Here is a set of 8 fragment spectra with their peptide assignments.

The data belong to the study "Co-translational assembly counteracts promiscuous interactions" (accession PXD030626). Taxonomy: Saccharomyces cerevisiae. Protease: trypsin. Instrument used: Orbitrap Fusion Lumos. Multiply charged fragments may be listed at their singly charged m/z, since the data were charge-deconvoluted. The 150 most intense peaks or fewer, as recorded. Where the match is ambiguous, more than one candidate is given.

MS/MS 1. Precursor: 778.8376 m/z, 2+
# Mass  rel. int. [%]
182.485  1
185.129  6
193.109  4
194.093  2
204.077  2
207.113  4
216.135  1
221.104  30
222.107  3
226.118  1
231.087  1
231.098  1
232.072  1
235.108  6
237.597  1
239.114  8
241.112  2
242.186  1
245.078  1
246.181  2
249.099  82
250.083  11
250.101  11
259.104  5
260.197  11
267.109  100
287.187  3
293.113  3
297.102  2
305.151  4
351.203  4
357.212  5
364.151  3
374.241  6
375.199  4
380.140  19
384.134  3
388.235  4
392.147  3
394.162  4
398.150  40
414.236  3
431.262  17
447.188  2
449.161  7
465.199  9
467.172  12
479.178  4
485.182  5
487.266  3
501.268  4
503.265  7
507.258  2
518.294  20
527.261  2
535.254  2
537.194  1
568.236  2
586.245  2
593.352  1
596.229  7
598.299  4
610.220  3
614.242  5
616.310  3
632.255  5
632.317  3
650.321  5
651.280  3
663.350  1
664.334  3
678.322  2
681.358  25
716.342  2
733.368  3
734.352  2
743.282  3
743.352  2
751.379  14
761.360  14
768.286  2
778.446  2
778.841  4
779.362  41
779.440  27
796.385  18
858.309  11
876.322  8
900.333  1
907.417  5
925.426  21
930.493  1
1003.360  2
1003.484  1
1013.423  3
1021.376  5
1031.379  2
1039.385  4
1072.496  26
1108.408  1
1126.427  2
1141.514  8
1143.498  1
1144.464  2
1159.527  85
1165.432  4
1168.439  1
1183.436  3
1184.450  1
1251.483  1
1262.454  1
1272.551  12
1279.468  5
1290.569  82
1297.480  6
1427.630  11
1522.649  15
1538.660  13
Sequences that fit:
- EHMSFEDYSGNLK | 0.99
PTMs: none; Protein match: ARF guanine-nucleotide exchange factor 2 (GEA2, P39993); Position in protein: 719-731; Protein's organism: Saccharomyces cerevisiae; Precursor neutral mass: 1555.661 Da; Stretches of unproven order: L12-K13
Peak assignments: 260.20 = y2; 374.24 = y3; 431.26 = y4; 518.29 = y5; 681.36 = y6; 796.39 = y7; 925.43 = y8; 1072.50 = y9; 1159.53 = y10; 1290.57 = y11; 1427.63 = y12; 267.11 = b2; 398.15 = b3; 485.18 = b4; 632.26 = b5; 876.32 = b7; 1039.39 = b8; 1183.44 = b10; 1297.48 = b11; 242.19 = y2-H2O; 357.21 = y3-NH3; 414.24 = y4-NH3; 501.27 = y5-NH3; 663.35 = y6-H2O; 664.33 = y6-NH3; 907.42 = y8-H2O; 1141.51 = y10-H2O; 1272.55 = y11-H2O; 249.10 = b2-H2O; 380.14 = b3-H2O; 467.17 = b4-H2O; 614.24 = b5-H2O; 743.28 = b6-H2O; 858.31 = b7-H2O; 1021.38 = b8-H2O; 1108.41 = b9-H2O; 1165.43 = b10-H2O; 1279.47 = b11-H2O; 239.11 = a2; 778.84 = prec²⁺; 207.11 = SF-CO internal; 235.11 = SF internal; 245.08 = ED internal; 259.10 = SGN internal; 364.15 = SFE internal; 392.15 = FED internal; 479.18 = SFED internal; 250.10 = b2-H2O iso1

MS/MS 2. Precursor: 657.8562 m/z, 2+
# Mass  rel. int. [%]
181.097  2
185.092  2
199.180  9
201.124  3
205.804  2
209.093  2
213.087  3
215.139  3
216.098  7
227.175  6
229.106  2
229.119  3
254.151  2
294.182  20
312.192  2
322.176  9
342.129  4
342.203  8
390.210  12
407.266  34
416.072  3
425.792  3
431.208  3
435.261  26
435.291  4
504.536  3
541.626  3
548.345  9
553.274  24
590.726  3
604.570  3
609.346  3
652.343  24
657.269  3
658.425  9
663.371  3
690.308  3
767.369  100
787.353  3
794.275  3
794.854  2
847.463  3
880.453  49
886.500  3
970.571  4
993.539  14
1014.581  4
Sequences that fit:
- (-17.03)-QPILLDVYSQR | 0.99
PTMs: cyclisation to pyroglutamate on the N-terminus; Protein match: Translation initiation factor eIF2B subunit gamma (GCD1, P09032); Position in protein: 235-245; Protein's organism: Saccharomyces cerevisiae; Precursor neutral mass: 1313.698 Da; Stretches of unproven order: Q1-P2, S9-R11
Peak assignments: 390.21 = y3; 553.27 = y4; 652.34 = y5; 767.37 = y6; 880.45 = y7; 993.54 = y8; 209.09 = b2; 322.18 = b3; 435.26 = b4; 548.35 = b5; 663.37 = b6; 181.10 = a2; 294.18 = a3; 407.27 = a4; 199.18 = IL-CO internal; 201.12 = LD-CO internal; 216.10 = SQ internal; 227.18 = IL internal; 229.12 = LD internal; 342.20 = LLD internal

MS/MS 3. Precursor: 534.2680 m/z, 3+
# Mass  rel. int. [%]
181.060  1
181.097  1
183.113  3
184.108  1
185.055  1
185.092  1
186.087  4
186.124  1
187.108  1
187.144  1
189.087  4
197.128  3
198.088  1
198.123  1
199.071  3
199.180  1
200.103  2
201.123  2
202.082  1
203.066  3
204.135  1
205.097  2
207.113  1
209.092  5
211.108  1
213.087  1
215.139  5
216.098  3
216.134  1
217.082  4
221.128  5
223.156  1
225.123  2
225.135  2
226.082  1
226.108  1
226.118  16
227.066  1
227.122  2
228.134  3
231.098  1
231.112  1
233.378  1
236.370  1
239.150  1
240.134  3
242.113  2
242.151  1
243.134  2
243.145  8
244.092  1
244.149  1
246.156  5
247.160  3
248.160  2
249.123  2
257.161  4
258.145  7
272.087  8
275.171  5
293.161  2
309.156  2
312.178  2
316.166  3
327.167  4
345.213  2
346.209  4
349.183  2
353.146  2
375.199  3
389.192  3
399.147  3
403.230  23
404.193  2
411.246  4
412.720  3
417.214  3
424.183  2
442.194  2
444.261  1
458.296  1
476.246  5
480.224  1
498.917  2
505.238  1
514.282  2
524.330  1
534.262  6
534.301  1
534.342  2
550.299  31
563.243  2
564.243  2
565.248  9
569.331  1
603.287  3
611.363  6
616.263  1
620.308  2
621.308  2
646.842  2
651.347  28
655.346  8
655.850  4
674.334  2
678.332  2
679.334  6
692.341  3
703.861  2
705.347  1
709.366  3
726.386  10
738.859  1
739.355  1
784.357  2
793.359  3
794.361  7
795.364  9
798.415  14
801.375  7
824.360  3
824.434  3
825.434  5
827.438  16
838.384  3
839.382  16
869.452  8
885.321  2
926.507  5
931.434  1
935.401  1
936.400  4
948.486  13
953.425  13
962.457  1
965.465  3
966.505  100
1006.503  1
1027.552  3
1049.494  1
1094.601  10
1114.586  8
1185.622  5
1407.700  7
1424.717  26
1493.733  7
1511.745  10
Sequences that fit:
- ANETASTVTDSIVHR | 0.90
PTMs: none; Protein match: DNA repair/transcription protein MET18/MMS19 (MET18, P40469); Position in protein: 24-38; Protein's organism: Saccharomyces cerevisiae; Precursor neutral mass: 1599.782 Da; Stretches of unproven order: A1-N2, E3-T4, H14-R15
Peak assignments: 312.18 = y2; 411.25 = y3; 524.33 = y4; 611.36 = y5; 726.39 = y6; 827.44 = y7; 926.51 = y8; 1027.55 = y9; 514.28 = y9²⁺; 1114.59 = y10; 1185.62 = y11; 186.09 = b2; 709.37 = y6-NH3; 1511.75 = y14-H2O; 399.15 = b4-NH3

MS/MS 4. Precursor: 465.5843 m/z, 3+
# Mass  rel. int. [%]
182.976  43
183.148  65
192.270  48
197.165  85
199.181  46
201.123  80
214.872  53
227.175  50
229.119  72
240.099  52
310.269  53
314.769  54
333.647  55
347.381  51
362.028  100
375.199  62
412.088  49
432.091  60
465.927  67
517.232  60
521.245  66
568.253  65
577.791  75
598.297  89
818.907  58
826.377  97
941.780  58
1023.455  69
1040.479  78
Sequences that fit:
- KIIDVNAEHNNK | 0.90
PTMs: none; Protein match: Uncharacterized protein YGR130C (YGR130C, P53278); Position in protein: 493-504; Protein's organism: Saccharomyces cerevisiae; Precursor neutral mass: 1393.731 Da; Stretches of unproven order: K1-I3, D4-V5, N6-H9, N10-K12
Peak assignments: 375.20 = y3; 826.38 = y7; 1040.48 = y9; 1023.46 = y9-NH3

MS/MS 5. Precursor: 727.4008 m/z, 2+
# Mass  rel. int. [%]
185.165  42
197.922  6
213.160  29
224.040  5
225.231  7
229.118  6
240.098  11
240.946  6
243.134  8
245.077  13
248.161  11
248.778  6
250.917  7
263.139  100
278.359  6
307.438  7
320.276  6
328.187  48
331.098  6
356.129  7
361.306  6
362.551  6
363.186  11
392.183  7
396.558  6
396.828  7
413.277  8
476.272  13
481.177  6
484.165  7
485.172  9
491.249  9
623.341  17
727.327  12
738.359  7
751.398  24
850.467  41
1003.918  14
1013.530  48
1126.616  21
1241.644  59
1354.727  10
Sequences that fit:
- VLDLYVQFLDTK | 0.99
PTMs: none; Protein match: Coatomer subunit epsilon (SEC28, P40509); Position in protein: 59-70; Protein's organism: Saccharomyces cerevisiae; Precursor neutral mass: 1452.787 Da; Stretches of unproven order: T11-K12
Peak assignments: 248.16 = y2; 363.19 = y3; 476.27 = y4; 623.34 = y5; 751.40 = y6; 850.47 = y7; 1013.53 = y8; 1126.62 = y9; 1241.64 = y10; 1354.73 = y11; 213.16 = b2; 328.19 = b3; 185.17 = a2; 229.12 = LD internal; 263.14 = YV internal; 392.18 = DLY internal; 491.25 = DLYV internal

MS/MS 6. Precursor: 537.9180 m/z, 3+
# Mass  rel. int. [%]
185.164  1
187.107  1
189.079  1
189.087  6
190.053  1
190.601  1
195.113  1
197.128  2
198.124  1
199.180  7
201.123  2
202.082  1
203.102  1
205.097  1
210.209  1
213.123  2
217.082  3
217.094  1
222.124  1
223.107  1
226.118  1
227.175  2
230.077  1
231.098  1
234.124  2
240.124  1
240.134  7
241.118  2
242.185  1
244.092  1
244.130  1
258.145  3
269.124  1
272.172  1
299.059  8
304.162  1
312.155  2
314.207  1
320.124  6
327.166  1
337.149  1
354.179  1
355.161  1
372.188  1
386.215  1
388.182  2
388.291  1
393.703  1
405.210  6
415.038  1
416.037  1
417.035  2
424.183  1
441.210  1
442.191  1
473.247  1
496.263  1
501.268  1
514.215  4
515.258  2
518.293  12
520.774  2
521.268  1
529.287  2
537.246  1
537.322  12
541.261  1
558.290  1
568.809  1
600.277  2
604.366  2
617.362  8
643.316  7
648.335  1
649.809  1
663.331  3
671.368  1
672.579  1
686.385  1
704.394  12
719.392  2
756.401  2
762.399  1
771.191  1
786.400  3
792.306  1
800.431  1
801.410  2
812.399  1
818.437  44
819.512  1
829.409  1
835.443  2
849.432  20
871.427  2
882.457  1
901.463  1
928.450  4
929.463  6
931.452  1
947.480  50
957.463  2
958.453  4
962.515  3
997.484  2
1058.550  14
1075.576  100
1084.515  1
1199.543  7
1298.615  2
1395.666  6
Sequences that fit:
- SEPVDSDYDTDLKK | 0.90
PTMs: none; Protein match: Bud site selection protein 14 (BUD14, P27637); Position in protein: 502-515; Protein's organism: Saccharomyces cerevisiae; Precursor neutral mass: 1610.732 Da; Stretches of unproven order: S1-E2, T10-D11, L12-K14
Peak assignments: 388.29 = y3; 604.37 = y5; 719.39 = y6; 882.46 = y7; 997.48 = y8; 1084.52 = y9; 1199.54 = y10; 600.28 = y10²⁺; 1298.62 = y11; 649.81 = y11²⁺; 1395.67 = y12; 217.08 = b2; 189.09 = a2

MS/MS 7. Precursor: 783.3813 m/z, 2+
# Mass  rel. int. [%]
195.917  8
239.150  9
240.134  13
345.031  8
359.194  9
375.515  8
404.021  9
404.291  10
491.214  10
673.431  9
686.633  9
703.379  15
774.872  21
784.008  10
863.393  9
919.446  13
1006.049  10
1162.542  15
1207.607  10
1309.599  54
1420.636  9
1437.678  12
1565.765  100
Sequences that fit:
- KQFNETDNQNSLK | 0.90
PTMs: none; Protein match: Transcription initiation factor TFIID subunit 13 (TAF13, P11747); Position in protein: 97-109; Protein's organism: Saccharomyces cerevisiae; Precursor neutral mass: 1564.748 Da; Stretches of unproven order: N4-E5, T6-D7, N8-K13
Peak assignments: 703.38 = y6; 919.45 = y8; 1162.54 = y10; 1309.60 = y11; 1437.68 = y12; 863.39 = b7; 1420.64 = y12-NH3; 239.15 = b2-H2O; 240.13 = b2-NH3; 774.87 = prec-NH3²⁺; 1565.77 = prec

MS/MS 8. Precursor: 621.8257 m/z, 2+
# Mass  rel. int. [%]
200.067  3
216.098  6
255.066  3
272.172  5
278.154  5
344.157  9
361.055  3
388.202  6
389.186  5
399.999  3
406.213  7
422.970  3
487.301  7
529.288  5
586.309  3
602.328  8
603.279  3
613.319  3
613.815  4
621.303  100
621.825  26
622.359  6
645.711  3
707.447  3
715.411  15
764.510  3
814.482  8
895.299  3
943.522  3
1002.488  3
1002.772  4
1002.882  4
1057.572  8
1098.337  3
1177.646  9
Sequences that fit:
- ANGGEVLDSKPR | 0.99
PTMs: none; Protein match: DNA-binding protein RAP1 (RAP1, P11938); Position in protein: 155-166; Protein's organism: Saccharomyces cerevisiae; Precursor neutral mass: 1241.637 Da; Stretches of unproven order: S9-K10, P11-R12
Peak assignments: 272.17 = y2; 487.30 = y4; 602.33 = y5; 715.41 = y6; 814.48 = y7; 943.52 = y8; 1057.57 = y10; 529.29 = y10²⁺; 586.31 = y11²⁺; 613.32 = prec-NH3²⁺; 621.83 = prec²⁺; 613.82 = prec-NH3²⁺ iso1